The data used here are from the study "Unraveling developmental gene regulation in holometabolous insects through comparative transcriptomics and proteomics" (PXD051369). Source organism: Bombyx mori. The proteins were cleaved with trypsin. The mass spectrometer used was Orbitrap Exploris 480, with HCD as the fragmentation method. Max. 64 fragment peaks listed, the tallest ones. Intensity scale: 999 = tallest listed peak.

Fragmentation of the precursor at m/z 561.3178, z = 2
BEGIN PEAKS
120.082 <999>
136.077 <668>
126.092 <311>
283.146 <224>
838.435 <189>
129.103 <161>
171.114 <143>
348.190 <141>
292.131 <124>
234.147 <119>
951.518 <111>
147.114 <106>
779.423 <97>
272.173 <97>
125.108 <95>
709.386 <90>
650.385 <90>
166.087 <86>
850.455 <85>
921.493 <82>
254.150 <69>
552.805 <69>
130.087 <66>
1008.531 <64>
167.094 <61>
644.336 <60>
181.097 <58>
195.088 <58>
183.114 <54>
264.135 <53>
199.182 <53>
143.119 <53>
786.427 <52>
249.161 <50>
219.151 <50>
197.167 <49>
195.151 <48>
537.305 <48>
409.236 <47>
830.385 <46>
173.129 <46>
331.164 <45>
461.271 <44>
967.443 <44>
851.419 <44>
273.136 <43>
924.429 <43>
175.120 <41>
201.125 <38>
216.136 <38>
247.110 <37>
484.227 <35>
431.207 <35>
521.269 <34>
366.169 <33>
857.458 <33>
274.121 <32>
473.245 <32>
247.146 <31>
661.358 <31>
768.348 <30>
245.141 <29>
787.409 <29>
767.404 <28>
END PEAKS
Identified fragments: 147.114 (y1), 234.147 (y2), 348.190 (y3), 461.271 (y4), 709.386 (y6), 838.435 (y7), 951.518 (y8), 171.114 (b1), 661.358 (b5), 129.103 (y1-H2O), 130.087 (y1-NH3), 216.136 (y2-H2O), 331.164 (y3-NH3), 644.336 (b5-NH3), 143.119 (a1), 552.805 (prec-NH3(2+)), 120.082 (imm F)
Proposed sequence: (ac)-KLEFTINSK
Posterior probability: 80%
Competing matches: K(ac)LEFTINSK (10%)